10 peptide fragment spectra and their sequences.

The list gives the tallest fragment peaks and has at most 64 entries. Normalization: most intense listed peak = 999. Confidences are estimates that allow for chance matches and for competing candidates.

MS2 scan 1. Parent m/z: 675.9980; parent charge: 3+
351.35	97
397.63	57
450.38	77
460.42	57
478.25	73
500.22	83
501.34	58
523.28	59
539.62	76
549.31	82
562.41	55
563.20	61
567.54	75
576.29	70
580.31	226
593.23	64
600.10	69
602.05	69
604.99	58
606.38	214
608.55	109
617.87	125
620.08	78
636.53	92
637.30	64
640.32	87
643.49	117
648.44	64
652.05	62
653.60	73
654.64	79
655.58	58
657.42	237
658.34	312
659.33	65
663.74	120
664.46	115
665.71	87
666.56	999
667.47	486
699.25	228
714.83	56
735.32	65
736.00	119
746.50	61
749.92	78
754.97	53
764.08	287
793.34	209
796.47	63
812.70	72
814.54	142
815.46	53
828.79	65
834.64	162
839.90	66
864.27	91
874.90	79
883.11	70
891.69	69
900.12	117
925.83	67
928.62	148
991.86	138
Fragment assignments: b5 = 500.22 | y4 = 523.28 | y5 = 580.31 | b12-H2O 2+ = 608.55 | y11 2+ = 636.53 | b7-H2O = 640.32 | b7 = 658.34 | b7 isotope = 659.33 | y13 2+ = 735.32 | y14 2+ = 764.08 | y7 = 793.34 | y15 2+ = 814.54 | y16 2+ = 864.27 | y17 2+ = 928.62
Hits:
1) AVEVTGTPTYTINVGNM(+15.99)DK: 0.99

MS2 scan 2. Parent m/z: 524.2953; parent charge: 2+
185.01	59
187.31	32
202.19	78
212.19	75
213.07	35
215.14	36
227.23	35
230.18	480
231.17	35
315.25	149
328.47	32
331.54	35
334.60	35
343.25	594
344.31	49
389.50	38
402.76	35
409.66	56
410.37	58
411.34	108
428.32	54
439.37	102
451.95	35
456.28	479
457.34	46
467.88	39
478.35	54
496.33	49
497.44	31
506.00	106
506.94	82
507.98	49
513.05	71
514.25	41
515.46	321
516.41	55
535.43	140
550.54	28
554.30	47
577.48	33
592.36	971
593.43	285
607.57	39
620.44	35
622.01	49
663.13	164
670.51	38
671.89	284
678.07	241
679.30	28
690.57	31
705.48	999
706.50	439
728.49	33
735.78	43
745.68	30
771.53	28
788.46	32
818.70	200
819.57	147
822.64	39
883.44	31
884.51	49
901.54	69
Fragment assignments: a2 = 202.19 | b2-H2O = 212.19 | b2 = 230.18 | a3 = 315.25 | b3 = 343.25 | a4 = 428.32 | b4-NH3 = 439.37 | b4 = 456.28 | b4 isotope = 457.34 | y4 = 478.35 | b5-NH3 = 496.33 | prec-H2O 2+ = 515.46 | y5 = 535.43 | y6 = 592.36 | y6 isotope = 593.43 | y7 = 705.48 | y7 isotope = 706.50 | b8 = 788.46 | y8 = 818.70 | b9-H2O = 883.44 | b9-NH3 = 884.51 | b9 = 901.54
Hits:
1) DNIIGGFALK: 0.99

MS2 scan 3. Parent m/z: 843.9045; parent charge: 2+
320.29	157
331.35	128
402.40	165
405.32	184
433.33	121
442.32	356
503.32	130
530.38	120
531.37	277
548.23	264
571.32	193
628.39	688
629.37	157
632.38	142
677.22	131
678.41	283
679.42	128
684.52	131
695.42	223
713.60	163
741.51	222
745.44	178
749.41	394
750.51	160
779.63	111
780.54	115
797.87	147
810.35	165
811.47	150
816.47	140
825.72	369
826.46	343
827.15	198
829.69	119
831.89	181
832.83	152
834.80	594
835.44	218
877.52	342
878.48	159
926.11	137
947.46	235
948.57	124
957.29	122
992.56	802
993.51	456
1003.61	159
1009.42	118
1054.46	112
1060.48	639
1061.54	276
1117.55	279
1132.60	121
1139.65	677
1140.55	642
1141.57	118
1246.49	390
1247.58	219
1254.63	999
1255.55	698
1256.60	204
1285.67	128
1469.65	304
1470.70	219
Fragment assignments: b3 = 320.29 | y3 = 331.35 | y4 = 402.40 | a4 = 405.32 | b4 = 433.33 | y5 = 531.37 | b5 = 548.23 | y6 = 678.41 | y6 isotope = 679.42 | y12 2+ = 684.52 | b6 = 695.42 | y7 = 749.41 | y7 isotope = 750.51 | b7 = 810.35 | prec-H2O 2+ = 834.80 | y8 = 877.52 | y8 isotope = 878.48 | y9 = 992.56 | y9 isotope = 993.51 | b9 = 1009.42 | y10 = 1139.65 | y11 = 1254.63 | y11 isotope = 1255.55 | b11 = 1285.67 | b13 = 1469.65 | b13 isotope = 1470.70
Hits:
1) FDGLDFDQAFEAIAK: 0.99

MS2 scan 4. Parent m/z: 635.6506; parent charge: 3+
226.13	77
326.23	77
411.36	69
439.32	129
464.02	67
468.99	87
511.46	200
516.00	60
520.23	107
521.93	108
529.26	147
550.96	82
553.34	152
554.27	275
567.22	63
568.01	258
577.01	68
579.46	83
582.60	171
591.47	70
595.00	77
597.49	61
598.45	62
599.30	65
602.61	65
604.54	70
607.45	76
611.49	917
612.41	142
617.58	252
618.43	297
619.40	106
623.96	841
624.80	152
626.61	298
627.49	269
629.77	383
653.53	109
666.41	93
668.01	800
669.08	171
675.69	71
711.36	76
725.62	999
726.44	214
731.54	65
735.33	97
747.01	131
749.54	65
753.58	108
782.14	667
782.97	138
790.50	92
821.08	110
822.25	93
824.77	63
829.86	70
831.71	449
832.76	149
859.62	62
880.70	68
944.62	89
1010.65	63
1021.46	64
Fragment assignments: b2-H2O = 226.13 | y8 2+ or b4-NH3 = 439.32 | y10 2+ = 511.46 | y15 3+ = 521.93 | b5-H2O = 553.34 | b5-NH3 = 554.27 | y11 2+ = 568.01 | y12 2+ = 611.49 | prec-H2O 3+ = 629.77 | y6 = 653.53 | b6-H2O = 666.41 | y13 2+ = 668.01 | y14 2+ = 725.62 | y15 2+ = 782.14 | y7 = 790.50 | y16 2+ = 831.71 | y10 = 1021.46
Hits:
1) QDVLDISLSGSHYNGATK: 0.99

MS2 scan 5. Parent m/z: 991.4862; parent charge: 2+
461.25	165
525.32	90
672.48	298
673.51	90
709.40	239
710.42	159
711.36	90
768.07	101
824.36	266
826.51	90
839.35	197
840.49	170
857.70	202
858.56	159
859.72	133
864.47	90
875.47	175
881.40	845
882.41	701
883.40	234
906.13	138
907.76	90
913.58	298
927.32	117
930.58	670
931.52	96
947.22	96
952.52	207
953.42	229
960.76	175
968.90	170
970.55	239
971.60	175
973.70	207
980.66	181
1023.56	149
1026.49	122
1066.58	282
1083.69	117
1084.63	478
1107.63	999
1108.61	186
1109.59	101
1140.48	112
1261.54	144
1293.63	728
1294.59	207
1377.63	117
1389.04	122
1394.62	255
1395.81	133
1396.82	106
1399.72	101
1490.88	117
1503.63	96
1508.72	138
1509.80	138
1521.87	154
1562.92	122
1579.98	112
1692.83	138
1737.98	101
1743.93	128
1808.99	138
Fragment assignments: y5 = 461.25 | y7 = 709.40 | y8 = 824.36 | b8 = 875.47 | y9 = 881.40 | b9-H2O = 970.55 | b9-H2O isotope = 971.60 | b10-H2O = 1083.69 | b10-NH3 = 1084.63 | y11 = 1107.63 | y11 isotope = 1108.61 | y12 = 1293.63 | y12 isotope = 1294.59 | y13-NH3 = 1377.63 | y13 = 1394.62 | y13 isotope = 1395.81 | y14 = 1508.72 | y14 isotope = 1509.80 | b14 = 1521.87 | y16 = 1692.83
Hits:
1) STTLANTWIIGDM(+15.99)TGGTAR: 0.99

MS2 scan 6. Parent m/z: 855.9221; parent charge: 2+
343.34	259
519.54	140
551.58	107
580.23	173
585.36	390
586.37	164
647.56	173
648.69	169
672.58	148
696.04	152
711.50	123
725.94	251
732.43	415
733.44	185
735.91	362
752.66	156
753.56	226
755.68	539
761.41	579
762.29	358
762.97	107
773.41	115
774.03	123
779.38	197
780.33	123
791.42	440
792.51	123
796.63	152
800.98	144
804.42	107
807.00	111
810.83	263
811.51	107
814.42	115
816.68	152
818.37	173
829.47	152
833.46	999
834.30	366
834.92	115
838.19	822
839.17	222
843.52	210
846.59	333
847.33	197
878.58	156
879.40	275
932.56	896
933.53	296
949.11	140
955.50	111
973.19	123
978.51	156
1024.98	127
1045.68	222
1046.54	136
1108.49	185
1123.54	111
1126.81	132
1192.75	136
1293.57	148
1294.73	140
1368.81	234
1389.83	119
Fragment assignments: y3 = 343.34 | y5 = 585.36 | y5 isotope = 586.37 | y11 2+ = 647.56 | y6 = 732.43 | y6 isotope = 733.44 | b7-H2O or y13 2+ = 761.41 | b7 = 779.38 | b7 isotope = 780.33 | y7 = 833.46 | y7 isotope = 834.30 | prec-H2O 2+ = 846.59 | y8 = 932.56 | y8 isotope = 933.53 | y9 = 1045.68 | y9 isotope = 1046.54 | b10-H2O = 1108.49 | y10 = 1192.75
Hits:
1) TSDNTM(+15.99)IVTFNQPVK: 0.99

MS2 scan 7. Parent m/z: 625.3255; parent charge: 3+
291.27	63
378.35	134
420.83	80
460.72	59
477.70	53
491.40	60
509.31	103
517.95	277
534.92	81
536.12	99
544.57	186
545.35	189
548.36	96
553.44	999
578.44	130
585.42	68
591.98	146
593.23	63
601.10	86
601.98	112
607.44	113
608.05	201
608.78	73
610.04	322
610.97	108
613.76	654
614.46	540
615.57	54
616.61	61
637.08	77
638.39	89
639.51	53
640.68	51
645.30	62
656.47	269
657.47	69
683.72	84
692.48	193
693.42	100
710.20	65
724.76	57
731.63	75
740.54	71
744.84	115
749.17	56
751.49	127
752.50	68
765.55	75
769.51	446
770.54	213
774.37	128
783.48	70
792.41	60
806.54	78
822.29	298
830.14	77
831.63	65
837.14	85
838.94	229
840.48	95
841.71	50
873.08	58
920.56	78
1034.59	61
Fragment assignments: y3 = 291.27 | y4 = 378.35 | y5 = 491.40 | y10 2+ = 517.95 | b10 2+ = 534.92 | y11 2+ = 553.44 | y6 = 578.44 | b5 = 585.42 | b11 2+ = 591.98 | y12-H2O 2+ = 601.10 | y12 2+ = 610.04 | b6-H2O = 638.39 | b6 = 656.47 | b6 isotope = 657.47 | y7 = 692.48 | y7 isotope = 693.42 | b14 2+ = 749.17 | b7-H2O = 751.49 | b7 = 769.51 | b7 isotope = 770.54 | y15 2+ = 774.37 | b15-H2O 2+ = 783.48 | y8 = 806.54 | b8 = 840.48 | y9 = 920.56 | y10 = 1034.59
Hits:
1) ITIQEAIANNNNSLSSGK: 0.99

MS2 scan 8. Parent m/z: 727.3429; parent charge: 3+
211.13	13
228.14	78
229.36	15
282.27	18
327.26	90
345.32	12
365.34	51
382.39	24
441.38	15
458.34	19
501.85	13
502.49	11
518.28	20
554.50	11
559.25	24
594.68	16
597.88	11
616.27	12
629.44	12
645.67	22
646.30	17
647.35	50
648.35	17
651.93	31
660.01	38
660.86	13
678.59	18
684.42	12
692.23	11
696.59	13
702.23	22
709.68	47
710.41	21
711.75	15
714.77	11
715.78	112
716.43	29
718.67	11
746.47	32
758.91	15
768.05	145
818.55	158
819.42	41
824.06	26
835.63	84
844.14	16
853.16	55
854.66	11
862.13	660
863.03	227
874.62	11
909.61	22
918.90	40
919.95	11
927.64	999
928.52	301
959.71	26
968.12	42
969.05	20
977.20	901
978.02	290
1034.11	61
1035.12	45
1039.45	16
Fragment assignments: b2 = 228.14 | b3 = 327.26 | y4 = 518.28 | y9 2+ = 559.25 | y5 = 647.35 | y5 isotope = 648.35 | y11 2+ = 660.01 | y12-NH3 2+ or y12-H2O 2+ = 715.78 | y6 = 746.47 | y13 2+ = 768.05 | y14 2+ = 818.55 | y15 2+ = 862.13 | y16 2+ = 927.64 | y17-H2O 2+ = 968.12 | y17 2+ = 977.20 | y18 2+ = 1034.11
Hits:
1) LNVMSTSESNDKQVEENQK: 0.99

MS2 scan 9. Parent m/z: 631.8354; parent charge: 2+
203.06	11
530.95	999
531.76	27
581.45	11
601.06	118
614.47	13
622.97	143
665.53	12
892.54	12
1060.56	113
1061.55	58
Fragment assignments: b2 = 203.06 | y9 2+ = 530.95 | prec-H2O 2+ = 622.97 | y7 = 892.54 | y9 = 1060.56 | y9 isotope = 1061.55
Hits:
1) TTPANIEEFLK: 0.90

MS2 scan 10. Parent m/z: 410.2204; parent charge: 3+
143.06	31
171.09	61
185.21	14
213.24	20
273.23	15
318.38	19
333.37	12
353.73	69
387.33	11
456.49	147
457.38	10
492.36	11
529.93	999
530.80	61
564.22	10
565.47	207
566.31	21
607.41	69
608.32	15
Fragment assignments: a2 = 143.06 | b2 = 171.09 | y8 3+ = 353.73 | y7 2+ = 456.49 | y8 2+ = 529.93 | y9 2+ = 565.47
Hits:
1) VAFPLHPEYR: 0.90

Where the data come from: Organisms in this study: Bathymodiolus thermophilus and Bathymodiolus azoricus. Experimental condition: material: gill tissue. Peptides were produced with trypsin as the protease. Fragment m/z values are accurate only to about 0.5.